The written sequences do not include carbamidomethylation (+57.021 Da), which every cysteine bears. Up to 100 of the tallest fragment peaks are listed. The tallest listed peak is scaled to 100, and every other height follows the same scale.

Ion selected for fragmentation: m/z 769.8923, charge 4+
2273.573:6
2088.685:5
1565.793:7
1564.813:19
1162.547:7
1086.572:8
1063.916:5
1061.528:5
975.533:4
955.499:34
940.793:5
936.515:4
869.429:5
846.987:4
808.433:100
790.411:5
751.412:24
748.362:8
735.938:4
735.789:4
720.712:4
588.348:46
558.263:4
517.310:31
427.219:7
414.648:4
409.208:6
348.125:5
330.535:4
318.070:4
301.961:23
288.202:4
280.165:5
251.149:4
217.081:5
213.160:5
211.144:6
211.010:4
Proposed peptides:
1. GQESEVTGVKIHAEVPLSEMFGYATQLR, good
PTMs: none | Theoretical neutral mass: 3075.5335 Da | Error: +2.1 ppm | Share of listed intensity explained: 71% | Cleavages seen: 7 of 27 | Neutral mass: 3075.540 Da | Order taken from the database: G1-V15, P16-M20, T25-Q26, L27-R28
Peak assignments: 211.144 (internal PL); 217.081 (internal ES); 251.149 (internal IH); 288.202 (y2); 348.125 (internal SEM); 427.219 (internal PLSE); 517.310 (y4); 558.263 (internal PLSEM); 588.348 (y5); 748.362 (y13-NH3^2); 751.412 (y6); 808.433 (y7); 955.499 (y8); 1061.528 (b20^2); 1086.572 (y19-H2O^2); 1564.813 (b15)

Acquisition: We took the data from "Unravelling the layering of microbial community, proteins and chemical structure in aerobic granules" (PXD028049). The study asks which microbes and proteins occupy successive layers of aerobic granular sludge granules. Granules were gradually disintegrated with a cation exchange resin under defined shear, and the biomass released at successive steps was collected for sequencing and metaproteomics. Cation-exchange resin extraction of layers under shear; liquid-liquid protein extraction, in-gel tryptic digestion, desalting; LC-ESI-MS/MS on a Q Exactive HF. Conditions of this sample: organism: microbial community (aerobic granular sludge); extract: cation exchange resin layer extraction, protein. Cleaved with trypsin. The data come from Q Exactive HF.